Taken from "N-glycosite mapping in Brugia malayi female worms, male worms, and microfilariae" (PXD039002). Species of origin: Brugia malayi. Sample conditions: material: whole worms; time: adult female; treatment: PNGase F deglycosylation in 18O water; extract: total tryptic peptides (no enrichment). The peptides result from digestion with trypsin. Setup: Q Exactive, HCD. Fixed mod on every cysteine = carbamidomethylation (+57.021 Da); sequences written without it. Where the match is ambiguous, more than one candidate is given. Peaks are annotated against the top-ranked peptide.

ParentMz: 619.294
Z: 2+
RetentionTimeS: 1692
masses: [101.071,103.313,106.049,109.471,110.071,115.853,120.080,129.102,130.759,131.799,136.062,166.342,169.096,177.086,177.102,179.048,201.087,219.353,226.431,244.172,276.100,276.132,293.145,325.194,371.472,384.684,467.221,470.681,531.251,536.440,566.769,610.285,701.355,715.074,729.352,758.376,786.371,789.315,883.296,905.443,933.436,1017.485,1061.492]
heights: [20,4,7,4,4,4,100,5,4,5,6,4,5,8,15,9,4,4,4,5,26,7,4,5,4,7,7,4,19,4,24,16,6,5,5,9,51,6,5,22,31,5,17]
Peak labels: y1 +S (106.049), y2 +A (177.086), y6 (610.285), b3 +RPA (325.194), b7 (729.352), b8 +G (786.371), b9 +F (933.436), b9²⁺ (467.221), b10 +Q (1061.492), b10²⁺ (531.251), b11²⁺ +A (566.769), b8-H2O²⁺ (384.684), a7 (701.355), a8 (758.376), a9 (905.443), int. PA (169.096), int. AE (201.087), int. FQ (276.132), Q immonium (101.071), F immonium (120.080)
Candidate: RPAESSTGFQAS
Estimated confidence: 99%
Other contenders: -
Modifications: none | Calculated mass: 1236.5735 Da | Matched intensity: 73% | Bond coverage: 7 of 11 | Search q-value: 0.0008 | Species: Brugia malayi | Cleavage: one end was not made by the enzyme | Residues the ladder does not order: R1-A3, E4-S6